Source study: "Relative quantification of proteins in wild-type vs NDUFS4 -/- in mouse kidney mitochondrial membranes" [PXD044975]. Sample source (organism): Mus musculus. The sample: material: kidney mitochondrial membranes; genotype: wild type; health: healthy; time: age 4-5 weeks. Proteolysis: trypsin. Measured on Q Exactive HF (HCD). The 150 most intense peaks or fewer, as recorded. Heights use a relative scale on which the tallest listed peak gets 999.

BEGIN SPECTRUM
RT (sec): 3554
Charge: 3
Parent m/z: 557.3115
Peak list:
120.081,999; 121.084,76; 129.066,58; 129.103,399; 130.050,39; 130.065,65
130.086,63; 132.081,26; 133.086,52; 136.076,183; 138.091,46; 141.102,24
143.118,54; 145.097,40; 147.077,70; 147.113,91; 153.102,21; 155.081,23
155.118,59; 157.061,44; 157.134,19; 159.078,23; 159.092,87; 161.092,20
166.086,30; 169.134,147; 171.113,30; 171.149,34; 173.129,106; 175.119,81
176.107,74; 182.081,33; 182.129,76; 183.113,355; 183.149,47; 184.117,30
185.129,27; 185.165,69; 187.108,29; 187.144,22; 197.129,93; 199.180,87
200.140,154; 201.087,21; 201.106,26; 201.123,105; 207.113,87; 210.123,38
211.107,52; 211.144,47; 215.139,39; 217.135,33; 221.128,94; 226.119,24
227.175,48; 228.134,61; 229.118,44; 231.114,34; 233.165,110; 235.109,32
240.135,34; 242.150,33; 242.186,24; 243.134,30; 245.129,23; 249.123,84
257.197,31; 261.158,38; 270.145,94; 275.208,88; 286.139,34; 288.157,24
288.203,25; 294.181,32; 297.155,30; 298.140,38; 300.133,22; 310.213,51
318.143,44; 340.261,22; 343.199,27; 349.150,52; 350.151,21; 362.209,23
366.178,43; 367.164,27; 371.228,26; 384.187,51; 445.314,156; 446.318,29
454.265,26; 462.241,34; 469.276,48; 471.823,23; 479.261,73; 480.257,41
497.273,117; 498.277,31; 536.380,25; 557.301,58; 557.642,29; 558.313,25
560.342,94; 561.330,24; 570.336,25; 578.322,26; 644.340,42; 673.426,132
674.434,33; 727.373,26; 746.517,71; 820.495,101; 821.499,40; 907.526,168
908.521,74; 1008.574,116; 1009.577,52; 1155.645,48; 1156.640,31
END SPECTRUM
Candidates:
- QVSSIFTSFLDGLKK | firm, 99%
Mods: none; Backbone bonds with an ion: 10 of 14; Protein's organism: Mus musculus; Peptide ends: one end was not made by the enzyme
Identified fragments: Imm-F = 120.08, Imm-F M+1 = 121.08, y1-H2O = 129.10, y1-NH3 = 130.09, y1 = 147.11, a2 = 200.14, b2-H2O = 210.12, b2-NH3 = 211.11, b2 = 228.13, y2-H2O = 257.20, int(SSI-H2O) = 270.15, y2 = 275.21, int(LDG) = 286.14, int(SSI) = 288.16, b3-H2O = 297.16, b3-NH3 = 298.14, int(IFT) = 362.21, b4-H2O = 384.19, y4 = 445.31, y4 M+1 = 446.32, y8++ = 454.27, b5-H2O = 497.27, b5-H2O M+1 = 498.28, y5 = 560.34, y10++ = 578.32, b6-H2O = 644.34, y6 = 673.43, y6 M+1 = 674.43, y7 = 820.50, y7 M+1 = 821.50, y8 = 907.53, y8 M+1 = 908.52, y9 = 1008.57, y9 M+1 = 1009.58, y10 = 1155.65, y10 M+1 = 1156.64